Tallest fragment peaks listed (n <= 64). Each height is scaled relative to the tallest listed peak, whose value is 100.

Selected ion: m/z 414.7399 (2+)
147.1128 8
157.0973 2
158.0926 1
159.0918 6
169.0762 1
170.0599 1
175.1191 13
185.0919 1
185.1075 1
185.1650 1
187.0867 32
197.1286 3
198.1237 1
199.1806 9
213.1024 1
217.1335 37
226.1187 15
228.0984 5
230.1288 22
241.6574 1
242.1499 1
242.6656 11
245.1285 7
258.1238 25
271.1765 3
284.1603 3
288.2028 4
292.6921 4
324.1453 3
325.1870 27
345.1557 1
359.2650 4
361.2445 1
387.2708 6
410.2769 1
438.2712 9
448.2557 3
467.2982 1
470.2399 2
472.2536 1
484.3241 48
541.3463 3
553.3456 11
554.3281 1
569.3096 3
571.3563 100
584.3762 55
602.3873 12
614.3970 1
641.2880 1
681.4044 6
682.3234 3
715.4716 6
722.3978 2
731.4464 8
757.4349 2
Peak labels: {"571.3563": "y5", "484.3241": "y4", "258.1238": "b2", "230.1288": "a2", "175.1191": "y1", "242.6656": "y4(2+)", "553.3456": "y5-H2O", "387.2708": "y3", "159.0918": "imm(W)", "288.2028": "y2", "271.1765": "y2-NH3", "284.1603": "int SPV", "197.1286": "int PV", "157.0973": "int SP-CO", "757.4349": "y6", "470.2399": "int WSPV", "554.3281": "y5-NH3", "467.2982": "y4-NH3", "158.0926": "y1-NH3", "185.0919": "int SP", "345.1557": "b3"}
Assignment: AWSPVLR
Confidence in the match: 0.99
PTMs: none
Chemical formula: C39H61N11O9
Theoretical neutral mass: 827.4654 Da
Error: -0.2 ppm
Bonds covered: 6 of 6
Protein match: Translation initiation factor eIF2B subunit epsilon (Eif2b5, Q8CHW4)
Organism: Mus musculus
Order not shown by the fragments: none

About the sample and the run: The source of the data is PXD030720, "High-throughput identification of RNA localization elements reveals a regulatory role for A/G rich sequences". The sample comes from Mus musculus. Sample details: material: RNA pull-down eluate from differentiated neuronal cell lysate; extract: desthiobiotinylated RNA affinity purification. The protease here was trypsin. The mass spectrometer used for acquisition was Q Exactive HF. Fragments with a clear isotope pattern were recalculated as singly charged ions.